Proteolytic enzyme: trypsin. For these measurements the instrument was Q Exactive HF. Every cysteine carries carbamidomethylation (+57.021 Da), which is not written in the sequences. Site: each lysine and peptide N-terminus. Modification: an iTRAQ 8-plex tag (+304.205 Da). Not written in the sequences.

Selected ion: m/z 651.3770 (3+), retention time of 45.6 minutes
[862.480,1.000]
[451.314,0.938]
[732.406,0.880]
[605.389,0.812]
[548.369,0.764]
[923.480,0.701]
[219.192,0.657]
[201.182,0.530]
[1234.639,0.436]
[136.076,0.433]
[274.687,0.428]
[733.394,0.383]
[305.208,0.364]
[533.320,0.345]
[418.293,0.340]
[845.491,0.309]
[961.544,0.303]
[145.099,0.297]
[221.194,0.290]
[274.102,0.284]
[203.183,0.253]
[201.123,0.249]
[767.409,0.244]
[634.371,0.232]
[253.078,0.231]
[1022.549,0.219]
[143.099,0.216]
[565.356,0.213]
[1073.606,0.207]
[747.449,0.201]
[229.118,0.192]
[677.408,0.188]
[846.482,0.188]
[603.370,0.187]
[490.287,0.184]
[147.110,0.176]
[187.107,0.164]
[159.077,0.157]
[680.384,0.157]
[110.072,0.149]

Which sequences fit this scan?
#1 LDTLDVSADIGPK [0.99]

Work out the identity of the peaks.
451.31 = y1, 548.37 = y2, 274.69 = y2^2, 605.39 = y3, 418.29 = b1, 533.32 = b2, 634.37 = b3, 747.45 = b4, 862.48 = b5, 961.54 = b6, 1234.64 = b9, 1073.61 = y8-17, 159.08 = internal-SA, 187.11 = internal-VS, 201.12 = internal-LD-28, 229.12 = internal-LD, 274.10 = internal-SAD, 305.21 = tag ion

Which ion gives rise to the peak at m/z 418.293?
The ion at m/z 418.293 is b1, corresponding to the first residue (L), charge 1+.

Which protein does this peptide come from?
PB1 domain-containing protein (C7M84_013130, A0A3R7M6U5), residues 193 to 205.

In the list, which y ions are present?
y1, y2 and y3.